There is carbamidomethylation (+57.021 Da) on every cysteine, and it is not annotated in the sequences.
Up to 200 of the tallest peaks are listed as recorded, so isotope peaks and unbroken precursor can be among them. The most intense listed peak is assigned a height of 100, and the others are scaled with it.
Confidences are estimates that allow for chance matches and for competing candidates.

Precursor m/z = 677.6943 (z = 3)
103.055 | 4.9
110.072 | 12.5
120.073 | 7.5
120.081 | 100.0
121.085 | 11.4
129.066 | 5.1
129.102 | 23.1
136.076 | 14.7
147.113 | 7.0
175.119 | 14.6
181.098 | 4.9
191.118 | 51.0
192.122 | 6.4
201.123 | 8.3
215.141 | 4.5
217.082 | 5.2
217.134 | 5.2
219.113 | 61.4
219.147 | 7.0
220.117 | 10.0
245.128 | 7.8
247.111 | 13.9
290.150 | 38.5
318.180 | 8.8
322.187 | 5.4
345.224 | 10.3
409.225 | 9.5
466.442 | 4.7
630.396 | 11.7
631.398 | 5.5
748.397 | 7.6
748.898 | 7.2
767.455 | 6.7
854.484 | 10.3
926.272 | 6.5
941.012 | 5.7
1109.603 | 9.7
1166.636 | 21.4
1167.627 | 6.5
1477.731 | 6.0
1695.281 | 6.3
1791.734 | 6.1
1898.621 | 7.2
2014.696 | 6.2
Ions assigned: imm. H (110.072), imm. F (120.081), imm. F iso1 (121.085), y1 (175.119), a2 (191.118), a2 iso1 (192.122), int. VT (201.123), int. TD (217.082), b2 (219.113), b2 iso1 (220.117), b3 (290.150), int. AFV (318.180), y3 (345.224), y6 (630.396), y6 iso1 (631.398), y15^2 (748.397), y15^2 iso1 (748.898), y7 (767.455), y8 (854.484), y11 (1109.603), y12 (1166.636)
Best match: FAAFVTDLGGPTSHTAIVAR
How sure: high
Mods: none
Chemical formula: C92H143N25O27
Theoretical neutral mass: 2030.0585 Da
Precursor error: +1.3 ppm
Explained intensity: 70%
Bonds covered: 10 of 19
Protein's organism: Bordetella bronchiseptica
Measured neutral mass: 2030.061 Da

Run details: organism=Bordetella bronchiseptica. Recorded for this sample: material: cells; medium: Stainer-Scholte medium. Digestion protease: trypsin. Run on Q Exactive.